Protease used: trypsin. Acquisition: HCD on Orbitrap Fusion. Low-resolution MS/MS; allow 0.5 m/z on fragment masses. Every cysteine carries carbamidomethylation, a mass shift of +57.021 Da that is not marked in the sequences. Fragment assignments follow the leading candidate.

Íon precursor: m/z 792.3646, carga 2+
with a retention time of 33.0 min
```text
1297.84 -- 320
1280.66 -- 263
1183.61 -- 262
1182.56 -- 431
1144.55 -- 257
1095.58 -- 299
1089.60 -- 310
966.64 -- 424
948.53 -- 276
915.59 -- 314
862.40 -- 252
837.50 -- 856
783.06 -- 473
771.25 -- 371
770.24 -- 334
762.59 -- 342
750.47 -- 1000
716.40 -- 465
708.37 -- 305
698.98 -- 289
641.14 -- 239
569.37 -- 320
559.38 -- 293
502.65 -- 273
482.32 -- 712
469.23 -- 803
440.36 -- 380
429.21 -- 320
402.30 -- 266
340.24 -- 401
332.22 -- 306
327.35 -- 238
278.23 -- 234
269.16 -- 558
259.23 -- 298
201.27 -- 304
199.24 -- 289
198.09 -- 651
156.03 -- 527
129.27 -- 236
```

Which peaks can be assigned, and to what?
156.03: y1, 269.16: y2, 340.24: y3, 469.23: y4, 750.47: y7, 837.50: y8, 966.64: y9, 1095.58: y10, 1182.56: y11, 402.30: b5, 948.53: y9-H2O, 198.09: b3-H2O, 259.23: a4, 783.06: parent-H2O++, 1183.61: y11 13C

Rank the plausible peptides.
GSAADSEESPAIEAIH, confident, 99%